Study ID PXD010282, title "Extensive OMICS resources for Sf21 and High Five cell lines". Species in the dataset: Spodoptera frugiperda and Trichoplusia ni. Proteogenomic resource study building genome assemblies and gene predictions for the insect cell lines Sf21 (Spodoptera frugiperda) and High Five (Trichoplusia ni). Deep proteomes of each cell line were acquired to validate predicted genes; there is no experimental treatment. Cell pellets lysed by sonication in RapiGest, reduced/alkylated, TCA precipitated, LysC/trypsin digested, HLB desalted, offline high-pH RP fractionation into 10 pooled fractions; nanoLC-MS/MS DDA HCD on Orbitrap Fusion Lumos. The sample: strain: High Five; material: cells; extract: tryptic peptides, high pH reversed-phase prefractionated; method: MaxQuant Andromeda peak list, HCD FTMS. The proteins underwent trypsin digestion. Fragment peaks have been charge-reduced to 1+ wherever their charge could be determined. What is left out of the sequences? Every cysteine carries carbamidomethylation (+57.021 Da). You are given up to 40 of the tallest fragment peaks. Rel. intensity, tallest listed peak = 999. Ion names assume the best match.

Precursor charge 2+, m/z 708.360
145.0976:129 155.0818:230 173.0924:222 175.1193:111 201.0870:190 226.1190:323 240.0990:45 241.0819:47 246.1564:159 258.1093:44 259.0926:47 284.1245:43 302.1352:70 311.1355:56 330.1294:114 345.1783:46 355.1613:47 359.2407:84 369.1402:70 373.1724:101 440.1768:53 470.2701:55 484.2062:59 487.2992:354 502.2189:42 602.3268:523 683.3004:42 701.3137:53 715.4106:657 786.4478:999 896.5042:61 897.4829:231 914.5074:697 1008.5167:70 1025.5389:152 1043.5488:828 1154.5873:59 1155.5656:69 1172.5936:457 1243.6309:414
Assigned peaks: 175.12 = y1 +R; 246.16 = y2 +A; 359.24 = y3 +I; 487.30 = y4 +Q; 602.33 = y5 +D; 715.41 = y6 +L; 786.45 = y7 +A; 914.51 = y8 +Q; 1043.55 = y9 +E; 1172.59 = y10 +E; 1243.63 = y11 +A; 173.09 = b2 +AT; 373.17 = b4 +AE; 502.22 = b5 +E; 701.31 = b7 +QA; 470.27 = y4-NH3; 896.50 = y8-H2O; 897.48 = y8-NH3; 1025.54 = y9-H2O; 1154.59 = y10-H2O; 1155.57 = y10-NH3; 155.08 = b2-H2O; 226.12 = b3-H2O; 355.16 = b4-H2O; 484.21 = b5-H2O; 683.30 = b7-H2O; 145.10 = a2; 345.18 = a4; 201.09 = internal AE; 240.10 = internal EQ-H2O; 241.08 = internal EE-H2O; 258.11 = internal EQ; 259.09 = internal EE; 284.12 = internal TAE-H2O; 302.14 = internal TAE; 330.13 = internal AEE
Top candidate: ATAEEQALDQIAR
P(correct): 0.99
Alternative assignments: none close
PTMs: none | Chemical formula: C58H98N18O23 | Calculated mass: 1414.7052 Da | Share of listed intensity explained: 97% | Cleavages seen: 11 of 12 | Measured neutral mass: 1414.705 Da